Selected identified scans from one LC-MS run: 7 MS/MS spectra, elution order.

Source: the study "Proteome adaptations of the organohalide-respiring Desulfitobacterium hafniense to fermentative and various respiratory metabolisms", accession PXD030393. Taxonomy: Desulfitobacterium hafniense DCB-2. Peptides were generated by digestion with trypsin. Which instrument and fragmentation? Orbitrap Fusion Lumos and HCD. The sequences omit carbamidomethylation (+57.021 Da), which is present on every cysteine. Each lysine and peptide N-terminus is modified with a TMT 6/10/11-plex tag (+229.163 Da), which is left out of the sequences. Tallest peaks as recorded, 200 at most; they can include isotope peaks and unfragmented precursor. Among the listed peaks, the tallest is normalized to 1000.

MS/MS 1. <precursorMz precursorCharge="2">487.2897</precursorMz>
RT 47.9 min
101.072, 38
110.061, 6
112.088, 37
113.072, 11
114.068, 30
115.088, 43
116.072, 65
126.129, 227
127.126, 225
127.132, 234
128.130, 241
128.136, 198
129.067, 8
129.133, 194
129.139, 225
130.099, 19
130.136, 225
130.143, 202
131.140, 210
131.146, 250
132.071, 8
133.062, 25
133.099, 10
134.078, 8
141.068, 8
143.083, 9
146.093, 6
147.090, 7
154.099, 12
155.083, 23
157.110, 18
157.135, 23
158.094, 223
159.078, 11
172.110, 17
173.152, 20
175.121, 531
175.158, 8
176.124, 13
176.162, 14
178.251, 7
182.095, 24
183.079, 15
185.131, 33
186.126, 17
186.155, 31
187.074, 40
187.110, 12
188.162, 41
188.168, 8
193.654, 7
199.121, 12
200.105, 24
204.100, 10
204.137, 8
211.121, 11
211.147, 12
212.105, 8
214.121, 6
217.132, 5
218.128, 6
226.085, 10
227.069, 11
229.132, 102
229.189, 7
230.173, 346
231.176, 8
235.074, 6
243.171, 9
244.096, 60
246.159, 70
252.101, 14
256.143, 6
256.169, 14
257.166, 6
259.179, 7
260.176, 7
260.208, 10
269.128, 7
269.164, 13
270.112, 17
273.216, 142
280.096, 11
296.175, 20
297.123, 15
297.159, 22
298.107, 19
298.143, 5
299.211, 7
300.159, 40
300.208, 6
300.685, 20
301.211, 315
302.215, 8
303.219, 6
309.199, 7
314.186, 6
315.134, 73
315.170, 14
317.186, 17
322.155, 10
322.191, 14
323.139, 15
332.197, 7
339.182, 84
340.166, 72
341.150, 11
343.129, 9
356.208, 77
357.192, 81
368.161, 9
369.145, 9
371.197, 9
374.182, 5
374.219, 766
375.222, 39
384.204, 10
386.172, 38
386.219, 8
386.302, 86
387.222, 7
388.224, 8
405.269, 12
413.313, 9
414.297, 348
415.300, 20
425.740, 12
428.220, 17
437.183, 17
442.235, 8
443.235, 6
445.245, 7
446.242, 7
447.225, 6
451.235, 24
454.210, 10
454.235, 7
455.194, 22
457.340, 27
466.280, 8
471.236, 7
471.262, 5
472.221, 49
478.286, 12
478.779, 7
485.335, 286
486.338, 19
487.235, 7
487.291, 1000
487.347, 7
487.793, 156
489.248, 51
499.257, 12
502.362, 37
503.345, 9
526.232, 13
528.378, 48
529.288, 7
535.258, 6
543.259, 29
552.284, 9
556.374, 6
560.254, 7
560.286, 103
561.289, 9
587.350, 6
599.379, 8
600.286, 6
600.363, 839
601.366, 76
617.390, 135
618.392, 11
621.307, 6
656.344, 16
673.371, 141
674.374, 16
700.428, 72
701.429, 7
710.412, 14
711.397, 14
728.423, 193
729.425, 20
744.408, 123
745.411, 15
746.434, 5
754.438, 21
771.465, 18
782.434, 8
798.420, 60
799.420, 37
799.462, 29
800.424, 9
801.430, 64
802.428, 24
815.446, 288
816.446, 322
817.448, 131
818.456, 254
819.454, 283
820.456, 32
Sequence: AIADQAR
Posterior probability: 99%
Theoretical neutral mass: 972.5555 Da
Taxon: Desulfitobacterium hafniense
Explained peaks:
parent²⁺	487.29
b(4)	600.36
y(3)	374.22
y(1)	175.12
b(2)	414.30
tag ion	230.17
b(1)	301.21
b(3)	485.34
reporter	131.15
reporter	128.13
reporter	127.13
reporter	126.13
reporter	129.14
reporter	127.13
reporter	130.14
y(1)-NH3	158.09
reporter	131.14
reporter	130.14
reporter	128.14
reporter	129.13
b(5)	728.42
parent²⁺+i	487.79
a(1)	273.22
y(6)	673.37
y(5)	560.29
y(2)-NH3	229.13
a(2)	386.30
y(3)-NH3	357.19
y(3)-H2O	356.21
b(4)+i	601.37
ADQ internal	315.13
a(5)	700.43
y(2)	246.16
DQ internal	244.10
y(4)	489.25
y(4)-NH3	472.22
AD internal	187.07
IAD internal	300.16
y(3)+i	375.22
imm Q	101.07
ADQA internal	386.17
imm R-NH3	112.09
IA internal	185.13
b(6)	799.46
y(5)-NH3	543.26
a(3)	457.34
QA internal	200.11
IA-CO internal	157.14
b(5)+i	729.43
b(2)+i	415.30
b(3)+i	486.34
y(1)-H2O	157.11
a(6)	771.47
IADQ internal	428.22
QA-CO internal	172.11
y(6)+i	674.37
y(6)-NH3	656.34
b(5)-NH3	711.40
b(5)-H2O	710.41
y(1)+i	176.12
parent-H2O²⁺	478.29
AD-CO internal	159.08
y(5)+i	561.29
tag ion+i	231.18
b(1)+i	302.22
b(6)-NH3	782.43
y(4)-H2O	471.24
parent-NH3²⁺	478.78
a(5)+i	701.43

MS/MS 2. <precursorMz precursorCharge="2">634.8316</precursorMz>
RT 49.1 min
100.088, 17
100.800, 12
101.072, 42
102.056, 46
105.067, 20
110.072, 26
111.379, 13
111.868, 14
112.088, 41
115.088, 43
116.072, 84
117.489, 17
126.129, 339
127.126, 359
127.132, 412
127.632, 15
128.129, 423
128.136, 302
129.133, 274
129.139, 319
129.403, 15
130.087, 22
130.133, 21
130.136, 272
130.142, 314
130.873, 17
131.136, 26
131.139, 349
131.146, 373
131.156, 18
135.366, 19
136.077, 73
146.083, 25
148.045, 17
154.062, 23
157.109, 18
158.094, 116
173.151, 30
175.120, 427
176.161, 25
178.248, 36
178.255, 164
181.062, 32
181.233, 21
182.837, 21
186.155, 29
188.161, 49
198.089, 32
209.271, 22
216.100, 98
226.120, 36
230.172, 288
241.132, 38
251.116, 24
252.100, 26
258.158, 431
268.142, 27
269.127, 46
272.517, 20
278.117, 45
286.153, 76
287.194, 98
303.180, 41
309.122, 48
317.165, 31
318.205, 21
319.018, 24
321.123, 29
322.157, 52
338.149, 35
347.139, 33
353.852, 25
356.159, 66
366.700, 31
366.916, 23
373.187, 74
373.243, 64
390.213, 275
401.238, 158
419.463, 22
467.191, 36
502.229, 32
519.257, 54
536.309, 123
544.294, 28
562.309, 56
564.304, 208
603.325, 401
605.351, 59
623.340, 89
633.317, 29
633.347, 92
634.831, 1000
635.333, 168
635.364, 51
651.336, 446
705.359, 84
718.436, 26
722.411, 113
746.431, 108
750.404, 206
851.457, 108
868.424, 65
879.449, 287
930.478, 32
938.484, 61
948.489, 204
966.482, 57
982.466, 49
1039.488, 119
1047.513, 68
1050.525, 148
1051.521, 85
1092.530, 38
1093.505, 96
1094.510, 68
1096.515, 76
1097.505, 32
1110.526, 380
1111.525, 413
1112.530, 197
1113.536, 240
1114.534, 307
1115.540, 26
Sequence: GNYSVESQR
Posterior probability: 99%
Theoretical neutral mass: 1267.6360 Da
Taxon: Desulfitobacterium hafniense
Explained peaks:
parent²⁺	634.83
b(4)	651.34
y(1)	175.12
reporter	128.13
reporter	127.13
reporter	131.15
reporter	127.13
reporter	131.14
reporter	126.13
reporter	129.14
reporter	130.14
reporter	128.14
tag ion	230.17
b(6)	879.45
y(3)	390.21
reporter	129.13
reporter	130.14
b(3)	564.30
b(5)	750.40
parent²⁺+i	635.33
b(2)	401.24
a(3)	536.31
y(1)-NH3	158.09
a(5)	722.41
a(6)	851.46
b(1)	287.19
a(4)	623.34
y(6)	705.36
y(2)-NH3	286.15
y(3)-NH3	373.19
imm Y	136.08
y(7)	868.42
a(2)	373.24
a(7)	938.48
b(7)	966.48
y(4)	519.26
y(8)	982.47
imm E	102.06
imm Q	101.07
y(2)	303.18
imm R-NH3	112.09
y(4)-NH3	502.23
reporter	131.14
reporter	130.13
y(1)-H2O	157.11

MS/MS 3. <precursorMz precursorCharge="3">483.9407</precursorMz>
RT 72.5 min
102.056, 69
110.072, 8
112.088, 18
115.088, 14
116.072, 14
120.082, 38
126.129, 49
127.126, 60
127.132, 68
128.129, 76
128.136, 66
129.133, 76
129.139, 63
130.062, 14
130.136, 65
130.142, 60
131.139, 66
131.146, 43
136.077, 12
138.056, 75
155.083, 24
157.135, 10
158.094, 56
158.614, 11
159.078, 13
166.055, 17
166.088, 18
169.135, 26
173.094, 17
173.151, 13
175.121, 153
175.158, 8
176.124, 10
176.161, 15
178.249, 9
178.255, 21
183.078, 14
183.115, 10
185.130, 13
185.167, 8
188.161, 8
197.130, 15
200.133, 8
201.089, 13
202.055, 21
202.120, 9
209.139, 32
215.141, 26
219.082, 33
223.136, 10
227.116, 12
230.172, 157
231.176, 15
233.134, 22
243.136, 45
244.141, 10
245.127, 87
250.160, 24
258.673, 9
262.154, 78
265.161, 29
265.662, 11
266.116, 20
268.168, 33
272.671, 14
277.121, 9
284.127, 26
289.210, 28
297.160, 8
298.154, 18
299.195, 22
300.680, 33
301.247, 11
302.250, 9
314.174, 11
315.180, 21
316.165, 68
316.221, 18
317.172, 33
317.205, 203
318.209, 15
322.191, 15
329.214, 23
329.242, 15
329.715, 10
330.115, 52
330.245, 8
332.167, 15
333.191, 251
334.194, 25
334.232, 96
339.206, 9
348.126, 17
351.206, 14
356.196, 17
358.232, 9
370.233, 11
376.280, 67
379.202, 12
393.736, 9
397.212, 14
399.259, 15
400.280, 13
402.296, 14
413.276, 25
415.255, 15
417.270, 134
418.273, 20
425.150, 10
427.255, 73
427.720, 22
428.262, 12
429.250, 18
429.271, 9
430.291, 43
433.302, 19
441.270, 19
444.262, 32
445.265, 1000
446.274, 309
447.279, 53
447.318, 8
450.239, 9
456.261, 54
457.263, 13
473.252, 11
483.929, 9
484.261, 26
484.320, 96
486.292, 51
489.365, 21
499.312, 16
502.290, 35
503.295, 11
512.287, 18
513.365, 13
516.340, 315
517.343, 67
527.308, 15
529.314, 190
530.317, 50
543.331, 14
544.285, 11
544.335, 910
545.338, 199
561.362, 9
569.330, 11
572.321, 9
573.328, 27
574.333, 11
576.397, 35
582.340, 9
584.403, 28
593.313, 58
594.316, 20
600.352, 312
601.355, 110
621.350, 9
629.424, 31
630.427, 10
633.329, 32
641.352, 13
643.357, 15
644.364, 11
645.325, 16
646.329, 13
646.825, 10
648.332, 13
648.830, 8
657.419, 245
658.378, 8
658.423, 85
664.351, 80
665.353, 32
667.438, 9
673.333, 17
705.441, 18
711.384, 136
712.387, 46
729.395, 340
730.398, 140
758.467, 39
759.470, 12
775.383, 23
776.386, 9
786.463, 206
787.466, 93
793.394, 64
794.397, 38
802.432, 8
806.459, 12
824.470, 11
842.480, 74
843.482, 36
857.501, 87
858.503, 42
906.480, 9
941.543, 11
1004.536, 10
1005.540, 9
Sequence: SQVLEAM(+15.99)IASR
Posterior probability: 99%
Theoretical neutral mass: 1448.7860 Da
Taxon: Desulfitobacterium hafniense
Explained peaks:
b(2)	445.27
b(3)	544.34
y(7)-CH4SO	729.40
a(3)	516.34
y(6)-CH4SO	600.35
y(4)	446.27
y(3)	333.19
b(4)	657.42
b(5)	786.46
b(1)	317.21
b(3)+i	545.34
y(5)-CH4SO	529.31
tag ion	230.17
y(1)	175.12
y(7)-CH4SO+i	730.40
a(2)	417.27
y(6)-CH4SO+i	601.36
b(5)+i	787.47
y(2)-NH3	245.13
b(6)	857.50
b(4)+i	658.42
y(6)	664.35
y(2)	262.15
reporter	128.13
reporter	129.13
y(8)-CH4SO	842.48
b(2)-H2O	427.26
imm E	102.06
reporter	127.13
y(3)-NH3	316.17
a(3)+i	517.34
reporter	128.14
reporter	131.14
reporter	130.14
y(7)	793.39
reporter	129.14
reporter	130.14
reporter	127.13
y(5)	593.31
y(1)-NH3	158.09
y(4)+i	447.28
EAM(+15.99)-H2O internal	330.12
y(5)-CH4SO+i	530.32
reporter	126.13
LE internal	243.14
reporter	131.15
b(6)+i	858.50
a(5)	758.47
y(7)+i	794.40
y(8)-CH4SO+i	843.48
AM(+15.99) internal	219.08
y(6)+i	665.35
a(4)	629.42
y(5)-CH4SO²⁺	265.16
a(1)	289.21
LE-CO internal	215.14
y(3)+i	334.19
y(7)-H2O	775.38
y(3)-H2O	315.18
y(5)+i	594.32
a(2)+i	418.27
y(4)-NH3	429.25
imm R-NH3	112.09
EA-CO internal	173.09
EAM(+15.99) internal	348.13
b(3)-NH3	527.31
AM(+15.99)I internal	332.17
tag ion+i	231.18
b(1)+i	318.21
EA-H2O internal	183.08
EA internal	201.09
AS internal	159.08
IA internal	185.13
b(2)-H2O+i	428.26
a(5)+i	759.47
y(5)-CH4SO²⁺+i	265.66
LEA internal	314.17
IA-CO internal	157.14
b(7)	1004.54
a(4)+i	630.43
y(2)-H2O	244.14
y(1)+i	176.12
y(7)-H2O+i	776.39
y(8)	906.48
b(7)+i	1005.54
y(5)²⁺	297.16

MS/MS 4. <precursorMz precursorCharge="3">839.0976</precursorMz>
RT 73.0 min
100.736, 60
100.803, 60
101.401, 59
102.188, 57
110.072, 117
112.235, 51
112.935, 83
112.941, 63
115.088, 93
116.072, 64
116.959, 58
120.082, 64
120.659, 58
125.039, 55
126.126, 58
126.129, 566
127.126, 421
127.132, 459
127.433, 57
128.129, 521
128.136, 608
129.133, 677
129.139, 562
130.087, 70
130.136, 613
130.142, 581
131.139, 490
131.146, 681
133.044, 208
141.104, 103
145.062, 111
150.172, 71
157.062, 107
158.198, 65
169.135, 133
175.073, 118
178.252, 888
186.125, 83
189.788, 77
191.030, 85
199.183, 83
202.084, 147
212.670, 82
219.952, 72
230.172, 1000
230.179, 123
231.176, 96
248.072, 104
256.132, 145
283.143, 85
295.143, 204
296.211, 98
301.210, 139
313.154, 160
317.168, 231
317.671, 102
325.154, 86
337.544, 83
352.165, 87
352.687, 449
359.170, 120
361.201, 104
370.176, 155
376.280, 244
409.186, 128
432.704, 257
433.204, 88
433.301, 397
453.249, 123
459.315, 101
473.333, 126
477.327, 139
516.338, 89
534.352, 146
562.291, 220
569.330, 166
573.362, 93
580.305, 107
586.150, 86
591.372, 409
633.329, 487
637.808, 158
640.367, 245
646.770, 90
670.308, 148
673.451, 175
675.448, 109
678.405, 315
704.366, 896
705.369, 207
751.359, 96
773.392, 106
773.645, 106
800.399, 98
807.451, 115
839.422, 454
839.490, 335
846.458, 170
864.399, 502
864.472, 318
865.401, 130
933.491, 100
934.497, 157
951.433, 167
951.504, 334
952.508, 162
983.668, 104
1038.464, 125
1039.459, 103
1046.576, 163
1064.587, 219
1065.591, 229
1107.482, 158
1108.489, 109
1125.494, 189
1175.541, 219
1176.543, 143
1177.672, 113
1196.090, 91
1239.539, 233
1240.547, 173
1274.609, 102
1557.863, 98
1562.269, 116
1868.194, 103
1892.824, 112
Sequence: AM(+15.99)NAACSSSNVILSGESGTGK
Posterior probability: 99%
Theoretical neutral mass: 2514.2460 Da
Taxon: Desulfitobacterium hafniense
Explained peaks:
tag ion	230.17
b(5)	704.37
reporter	131.15
reporter	129.13
reporter	130.14
reporter	128.14
reporter	130.14
reporter	126.13
reporter	129.14
reporter	128.13
b(6)	864.40
reporter	131.14
b(4)	633.33
reporter	127.13
reporter	127.13
y(4)	591.37
y(2)	433.30
y(8)	951.50
y(7)	864.47
y(5)	678.41
b(5)-CH4SO	640.37
y(1)	376.28
b(10)	1239.54
y(9)+i	1065.59
b(3)	562.29
b(10)-CH4SO	1175.54
y(9)	1064.59
imm C(cam)	133.04
b(5)+i	705.37
b(9)	1125.49
b(10)+i	1240.55
y(7)-H2O	846.46
b(7)	951.43
b(4)-CH4SO	569.33
y(9)-H2O	1046.58
y(8)+i	952.51
b(9)-H2O	1107.48
y(3)	534.35
b(10)-CH4SO+i	1176.54
b(1)	301.21
b(6)+i	865.40
b(8)	1038.46
y(6)	807.45
y(10)	1177.67
b(9)-H2O+i	1108.49
b(8)+i	1039.46
b(11)-CH4SO	1274.61
y(8)-H2O	933.49
b(6)-CH4SO	800.40
tag ion+i	231.18
y(4)-H2O	573.36
y(3)-H2O	516.34
reporter	126.13

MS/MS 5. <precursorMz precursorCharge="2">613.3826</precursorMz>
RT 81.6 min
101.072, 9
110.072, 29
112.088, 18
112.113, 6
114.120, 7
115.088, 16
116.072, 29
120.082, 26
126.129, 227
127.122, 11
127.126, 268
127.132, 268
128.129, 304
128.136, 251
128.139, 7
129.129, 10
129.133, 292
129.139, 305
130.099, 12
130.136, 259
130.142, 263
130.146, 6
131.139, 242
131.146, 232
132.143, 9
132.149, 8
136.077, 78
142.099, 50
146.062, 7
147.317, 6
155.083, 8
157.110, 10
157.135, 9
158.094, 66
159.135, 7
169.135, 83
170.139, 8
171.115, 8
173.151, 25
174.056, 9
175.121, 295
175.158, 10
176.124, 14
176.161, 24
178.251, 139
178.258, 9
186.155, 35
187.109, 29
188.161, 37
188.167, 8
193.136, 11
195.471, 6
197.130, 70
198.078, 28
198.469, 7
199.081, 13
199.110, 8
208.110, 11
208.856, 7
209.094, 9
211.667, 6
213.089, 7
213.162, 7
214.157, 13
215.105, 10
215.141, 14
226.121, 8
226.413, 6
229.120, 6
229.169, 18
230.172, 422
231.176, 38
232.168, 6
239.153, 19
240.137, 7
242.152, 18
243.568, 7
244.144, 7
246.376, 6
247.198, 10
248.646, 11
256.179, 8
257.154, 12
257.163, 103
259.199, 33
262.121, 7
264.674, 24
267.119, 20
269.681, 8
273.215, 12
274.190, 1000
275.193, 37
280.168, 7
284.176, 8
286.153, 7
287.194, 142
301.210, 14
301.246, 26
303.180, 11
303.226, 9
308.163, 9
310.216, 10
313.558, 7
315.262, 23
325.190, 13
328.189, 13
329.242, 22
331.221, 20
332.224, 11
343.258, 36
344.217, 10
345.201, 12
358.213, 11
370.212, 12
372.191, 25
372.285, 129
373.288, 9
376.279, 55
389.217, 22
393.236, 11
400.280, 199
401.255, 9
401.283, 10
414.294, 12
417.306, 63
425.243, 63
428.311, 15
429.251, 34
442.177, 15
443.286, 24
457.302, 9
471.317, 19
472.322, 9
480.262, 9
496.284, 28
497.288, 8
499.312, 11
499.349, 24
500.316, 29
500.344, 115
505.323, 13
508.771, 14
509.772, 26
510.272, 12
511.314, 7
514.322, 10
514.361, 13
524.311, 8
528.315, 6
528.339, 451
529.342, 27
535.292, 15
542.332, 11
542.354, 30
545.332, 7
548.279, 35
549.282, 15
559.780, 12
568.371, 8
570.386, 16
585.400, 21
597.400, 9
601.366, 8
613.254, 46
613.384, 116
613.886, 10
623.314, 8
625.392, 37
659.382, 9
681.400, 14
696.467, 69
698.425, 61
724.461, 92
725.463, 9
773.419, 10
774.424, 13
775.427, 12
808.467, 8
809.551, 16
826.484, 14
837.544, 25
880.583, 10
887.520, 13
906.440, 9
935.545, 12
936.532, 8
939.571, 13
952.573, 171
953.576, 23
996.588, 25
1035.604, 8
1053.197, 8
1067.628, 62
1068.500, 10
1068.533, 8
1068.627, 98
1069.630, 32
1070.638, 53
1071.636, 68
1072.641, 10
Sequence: GLQPVIDVR
Posterior probability: 99%
Theoretical neutral mass: 1224.7393 Da
Taxon: Desulfitobacterium hafniense
Explained peaks:
y(2)	274.19
b(3)	528.34
tag ion	230.17
reporter	129.14
reporter	128.13
y(1)	175.12
reporter	129.13
reporter	127.13
reporter	127.13
reporter	130.14
reporter	130.14
reporter	128.14
reporter	131.14
reporter	131.15
reporter	126.13
b(2)	400.28
b(7)	952.57
b(1)	287.19
a(2)	372.29
parent²⁺	613.38
a(3)	500.34
y(2)-NH3	257.16
b(5)	724.46
PV-CO internal	169.14
PV internal	197.13
a(5)	696.47
y(1)-NH3	158.09
PVID internal	425.24
y(6)	698.43
tag ion+i	231.18
b(4)	625.39
y(2)+i	275.19
a(1)	259.20
DV-CO internal	187.11
b(3)+i	529.34
y(3)-NH3	372.19
b(6)	837.54
b(7)+i	953.58
y(3)	389.22
imm R-NH3	112.09
LQ internal	242.15
a(6)	809.55
y(7)	826.48
y(1)+i	176.12
y(6)-NH3	681.40
QPV internal	325.19
y(8)	939.57
VID internal	328.19
LQ-CO internal	214.16
b(7)-NH3	935.55
reporter	127.12
y(1)-H2O	157.11
b(2)+i	401.28
parent²⁺+i	613.89
PVI internal	310.22
reporter	129.13
DV internal	215.11
a(2)+i	373.29
a(4)	597.40
imm Q	101.07
b(5)+i	725.46
reporter+i	132.14
y(7)-H2O	808.47
PV-CO internal+i	170.14
PVIDV internal	524.31
reporter+i	132.15
y(2)-H2O	256.18
QP internal	226.12
y(5)	601.37
reporter	128.14
b(3)-NH3	511.31
VI internal	213.16
ID internal	229.12
reporter	130.15

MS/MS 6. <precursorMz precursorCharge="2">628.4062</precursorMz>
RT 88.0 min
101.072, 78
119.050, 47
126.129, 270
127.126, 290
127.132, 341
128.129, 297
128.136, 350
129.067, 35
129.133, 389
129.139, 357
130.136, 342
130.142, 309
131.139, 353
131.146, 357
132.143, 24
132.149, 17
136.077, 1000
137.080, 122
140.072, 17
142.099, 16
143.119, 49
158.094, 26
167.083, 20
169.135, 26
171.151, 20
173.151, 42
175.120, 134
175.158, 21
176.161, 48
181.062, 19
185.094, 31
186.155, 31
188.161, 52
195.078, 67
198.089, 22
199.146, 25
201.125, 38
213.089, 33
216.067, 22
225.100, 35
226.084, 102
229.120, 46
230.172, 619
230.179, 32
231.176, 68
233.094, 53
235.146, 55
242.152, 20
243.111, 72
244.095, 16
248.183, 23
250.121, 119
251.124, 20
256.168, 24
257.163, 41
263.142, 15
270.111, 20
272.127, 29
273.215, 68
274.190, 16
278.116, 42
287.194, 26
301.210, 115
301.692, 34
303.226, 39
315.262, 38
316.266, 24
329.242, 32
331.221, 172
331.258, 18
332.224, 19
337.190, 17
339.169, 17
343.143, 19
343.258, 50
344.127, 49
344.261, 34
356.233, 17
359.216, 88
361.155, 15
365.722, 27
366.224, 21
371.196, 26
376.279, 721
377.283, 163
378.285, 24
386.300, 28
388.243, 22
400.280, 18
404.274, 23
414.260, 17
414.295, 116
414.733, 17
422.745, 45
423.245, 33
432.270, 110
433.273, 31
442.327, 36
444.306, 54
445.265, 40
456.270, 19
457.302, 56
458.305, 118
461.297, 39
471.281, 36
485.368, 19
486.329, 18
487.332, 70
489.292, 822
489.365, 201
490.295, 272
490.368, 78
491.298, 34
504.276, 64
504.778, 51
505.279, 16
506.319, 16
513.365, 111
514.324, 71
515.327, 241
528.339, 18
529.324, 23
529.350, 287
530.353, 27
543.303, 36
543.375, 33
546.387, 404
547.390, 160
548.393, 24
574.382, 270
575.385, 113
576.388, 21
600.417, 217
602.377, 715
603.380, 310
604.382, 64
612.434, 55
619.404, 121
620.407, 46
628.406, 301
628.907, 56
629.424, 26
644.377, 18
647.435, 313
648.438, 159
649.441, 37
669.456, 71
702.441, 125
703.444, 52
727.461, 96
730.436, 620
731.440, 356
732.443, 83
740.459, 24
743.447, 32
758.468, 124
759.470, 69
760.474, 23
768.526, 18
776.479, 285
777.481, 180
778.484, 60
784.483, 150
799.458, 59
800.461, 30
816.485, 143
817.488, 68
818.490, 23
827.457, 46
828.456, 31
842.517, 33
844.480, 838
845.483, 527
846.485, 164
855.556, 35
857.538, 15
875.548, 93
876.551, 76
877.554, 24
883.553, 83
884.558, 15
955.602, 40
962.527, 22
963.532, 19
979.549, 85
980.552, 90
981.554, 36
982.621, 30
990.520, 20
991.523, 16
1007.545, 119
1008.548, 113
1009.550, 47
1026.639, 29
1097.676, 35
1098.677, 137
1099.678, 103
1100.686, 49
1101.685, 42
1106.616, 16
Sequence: ALVVDGVVVR
Posterior probability: 90%
Theoretical neutral mass: 1254.7863 Da
Explained peaks:
tag ion	230.17
reporter	129.13
reporter	129.14
reporter	131.15
reporter	131.14
reporter	128.14
reporter	130.14
reporter	127.13
reporter	130.14
parent²⁺	628.41
reporter	128.13
reporter	127.13
y(5)	529.35
reporter	126.13
b(6)	784.48
y(1)	175.12
parent-H2O²⁺	619.40
b(2)	414.30
b(1)	301.21
b(3)	513.37
b(5)	727.46
b(7)	883.55
a(1)	273.22
tag ion+i	231.18
parent²⁺+i	628.91
b(4)	612.43
y(2)-NH3	257.16
y(9)	955.60
a(7)	855.56
y(8)	842.52
y(7)	743.45
b(8)	982.62
a(2)	386.30
y(5)+i	530.35
y(1)-NH3	158.09
reporter+i	132.14
a(3)	485.37
y(6)	644.38
reporter+i	132.15
y(3)-NH3	356.23
y(2)	274.19
b(7)+i	884.56

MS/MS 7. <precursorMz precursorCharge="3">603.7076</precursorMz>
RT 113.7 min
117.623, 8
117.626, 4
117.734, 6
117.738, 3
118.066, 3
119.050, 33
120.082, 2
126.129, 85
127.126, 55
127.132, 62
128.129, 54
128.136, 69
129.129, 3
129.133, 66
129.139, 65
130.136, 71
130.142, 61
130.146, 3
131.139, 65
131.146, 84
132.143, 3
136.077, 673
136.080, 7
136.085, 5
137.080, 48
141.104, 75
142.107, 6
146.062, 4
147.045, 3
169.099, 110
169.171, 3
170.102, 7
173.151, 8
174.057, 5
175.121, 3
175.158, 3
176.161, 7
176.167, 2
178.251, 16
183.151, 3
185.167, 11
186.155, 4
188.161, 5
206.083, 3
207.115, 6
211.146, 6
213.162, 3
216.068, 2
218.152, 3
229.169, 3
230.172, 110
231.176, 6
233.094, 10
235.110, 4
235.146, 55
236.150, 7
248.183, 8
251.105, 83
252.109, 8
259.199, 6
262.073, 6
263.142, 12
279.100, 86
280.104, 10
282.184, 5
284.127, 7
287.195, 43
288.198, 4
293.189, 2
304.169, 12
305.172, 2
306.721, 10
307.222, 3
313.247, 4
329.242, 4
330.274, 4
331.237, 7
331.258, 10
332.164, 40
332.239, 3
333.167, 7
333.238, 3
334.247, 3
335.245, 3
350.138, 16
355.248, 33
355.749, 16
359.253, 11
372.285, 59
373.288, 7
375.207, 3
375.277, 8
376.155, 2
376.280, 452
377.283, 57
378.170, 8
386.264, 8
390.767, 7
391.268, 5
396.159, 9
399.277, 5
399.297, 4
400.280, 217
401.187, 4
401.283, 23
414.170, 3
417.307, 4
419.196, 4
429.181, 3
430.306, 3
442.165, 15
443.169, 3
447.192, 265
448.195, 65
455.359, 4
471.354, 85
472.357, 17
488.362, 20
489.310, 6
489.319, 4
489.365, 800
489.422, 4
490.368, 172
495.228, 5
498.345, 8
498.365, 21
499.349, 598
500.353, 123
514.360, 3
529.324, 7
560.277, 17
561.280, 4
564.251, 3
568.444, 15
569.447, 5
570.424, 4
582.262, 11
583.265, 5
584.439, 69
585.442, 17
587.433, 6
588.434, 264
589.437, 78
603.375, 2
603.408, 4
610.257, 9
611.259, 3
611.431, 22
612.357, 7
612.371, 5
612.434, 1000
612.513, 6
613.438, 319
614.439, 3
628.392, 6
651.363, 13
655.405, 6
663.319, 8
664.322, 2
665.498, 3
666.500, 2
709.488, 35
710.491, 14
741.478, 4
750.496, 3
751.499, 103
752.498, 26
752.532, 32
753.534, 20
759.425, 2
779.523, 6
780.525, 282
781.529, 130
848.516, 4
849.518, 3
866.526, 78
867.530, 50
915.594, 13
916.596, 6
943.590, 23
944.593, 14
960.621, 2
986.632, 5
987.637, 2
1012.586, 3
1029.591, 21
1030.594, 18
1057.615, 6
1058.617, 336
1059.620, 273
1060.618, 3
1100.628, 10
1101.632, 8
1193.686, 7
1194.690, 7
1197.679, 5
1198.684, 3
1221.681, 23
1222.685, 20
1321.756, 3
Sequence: GLVLPAYDYVLK
Posterior probability: 99%
Theoretical neutral mass: 1808.0854 Da
Taxon: Desulfitobacterium hafniense
Explained peaks:
b(4)	612.43
y(2)	489.37
imm Y	136.08
b(3)	499.35
y(1)	376.28
b(8)	1058.62
b(4)+i	613.44
b(6)	780.53
b(8)+i	1059.62
PAYD internal	447.19
y(3)	588.43
b(2)	400.28
y(2)+i	490.37
b(6)+i	781.53
b(3)+i	500.35
PA internal	169.10
tag ion	230.17
y(4)	751.50
YD internal	279.10
reporter	126.13
a(3)	471.35
reporter	131.15
YD-CO internal	251.11
y(3)+i	589.44
y(5)	866.53
PA-CO internal	141.10
reporter	130.14
reporter	128.14
a(4)	584.44
reporter	129.13
reporter	131.14
reporter	129.14
PAYD internal+i	448.20
reporter	127.13
reporter	130.14
a(2)	372.29
y(1)+i	377.28
YV-CO internal	235.15
reporter	127.13
reporter	128.13
y(5)+i	867.53
imm Y+i	137.08
b(1)	287.20
PAY internal	332.16
b(5)	709.49
a(6)	752.53
y(4)+i	752.50
b(7)	943.59
b(9)	1221.68
b(2)+i	401.28
y(6)	1029.59
b(9)+i	1222.69
a(6)+i	753.53
y(6)+i	1030.59
a(4)+i	585.44
a(3)+i	472.36
AYD internal	350.14
YDY internal	442.17
b(5)+i	710.49
b(7)+i	944.59
a(7)	915.59
YV internal	263.14
y(1)-NH3	359.25
LV-CO internal	185.17
YD internal+i	280.10
y(7)	1100.63
PAYDY internal	610.26
DYV internal	378.17
YD-CO internal+i	252.11
y(7)+i	1101.63
a(2)+i	373.29
YV-CO internal+i	236.15
PA internal+i	170.10
a(9)+i	1194.69
a(9)	1193.69
PAY internal+i	333.17
AY-CO internal	207.12
a(1)	259.20
PA-CO internal+i	142.11
a(7)+i	916.60
tag ion+i	231.18
LP internal	211.15
LPA internal	282.18
y(8)	1197.68
y(3)-H2O	570.42
b(1)+i	288.20
y(5)-H2O	848.52
AY internal	235.11
YDY internal+i	443.17
PAYDY internal+i	611.26
y(5)-H2O+i	849.52
LV internal	213.16
b(8)+2i	1060.62
LP-CO internal	183.15
y(8)+i	1198.68
reporter+i	132.14
b(4)+2i	614.44
reporter	130.15
reporter	129.13